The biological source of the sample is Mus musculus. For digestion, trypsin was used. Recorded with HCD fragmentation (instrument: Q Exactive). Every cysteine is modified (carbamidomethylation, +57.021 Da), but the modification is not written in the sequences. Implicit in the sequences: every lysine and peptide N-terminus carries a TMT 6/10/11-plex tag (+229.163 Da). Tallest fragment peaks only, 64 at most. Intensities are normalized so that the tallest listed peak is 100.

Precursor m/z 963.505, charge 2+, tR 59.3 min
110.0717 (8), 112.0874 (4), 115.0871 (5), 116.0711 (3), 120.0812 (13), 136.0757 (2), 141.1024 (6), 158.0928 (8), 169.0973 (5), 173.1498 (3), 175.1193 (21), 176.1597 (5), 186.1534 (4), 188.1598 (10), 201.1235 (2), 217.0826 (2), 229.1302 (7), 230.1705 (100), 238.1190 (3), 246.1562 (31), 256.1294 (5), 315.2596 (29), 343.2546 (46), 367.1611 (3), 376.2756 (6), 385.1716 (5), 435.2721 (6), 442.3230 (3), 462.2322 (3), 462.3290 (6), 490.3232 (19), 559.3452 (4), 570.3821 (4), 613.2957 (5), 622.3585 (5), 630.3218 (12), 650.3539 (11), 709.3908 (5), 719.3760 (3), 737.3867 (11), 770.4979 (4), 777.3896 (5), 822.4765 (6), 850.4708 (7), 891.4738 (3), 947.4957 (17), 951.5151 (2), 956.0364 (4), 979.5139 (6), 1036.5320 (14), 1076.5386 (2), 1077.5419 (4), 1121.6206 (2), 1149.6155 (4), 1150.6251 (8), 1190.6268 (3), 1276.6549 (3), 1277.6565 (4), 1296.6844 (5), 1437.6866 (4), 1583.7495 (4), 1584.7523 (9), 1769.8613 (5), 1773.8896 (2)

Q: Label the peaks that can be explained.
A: 112.0874 [immonium R-NH3] | 120.0812 [immonium F] | 141.1024 [internal PA-CO] | 158.0928 [y1-NH3] | 169.0973 [internal PA] | 175.1193 [y1] | 201.1235 [internal SL] | 217.0826 [internal SE] | 229.1302 [y2-NH3] | 230.1705 [intact tag] | 238.1190 [internal PAS-H2O] | 246.1562 [y2] | 256.1294 [internal PAS] | 315.2596 [a1] | 343.2546 [b1] | 385.1716 [internal PASE] | 462.2322 [y4] | 462.3290 [a2] | 490.3232 [b2] | 613.2957 [y6-NH3] | 622.3585 [a3] | 630.3218 [y6] | 650.3539 [b3] | 709.3908 [a4] | 719.3760 [b4-H2O] | 737.3867 [b4] | 777.3896 [y7] | 822.4765 [a5] | 850.4708 [b5] | 947.4957 [y9] | 951.5151 [a6] | 979.5139 [b6] | 1036.5320 [b7] | 1076.5386 [y10] | 1121.6206 [a8] | 1149.6155 [b8] | 1276.6549 [y12] | 1277.6565 [y12 isotope] | 1296.6844 [b9] | 1583.7495 [y14]

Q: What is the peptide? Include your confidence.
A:
  LFCSLEGLFPASEAR - near certain

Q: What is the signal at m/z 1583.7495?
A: The peak at m/z 1583.7495 is assigned to y14, which represents the last 14 residues (FCSLEGLFPASEAR), charge 1+.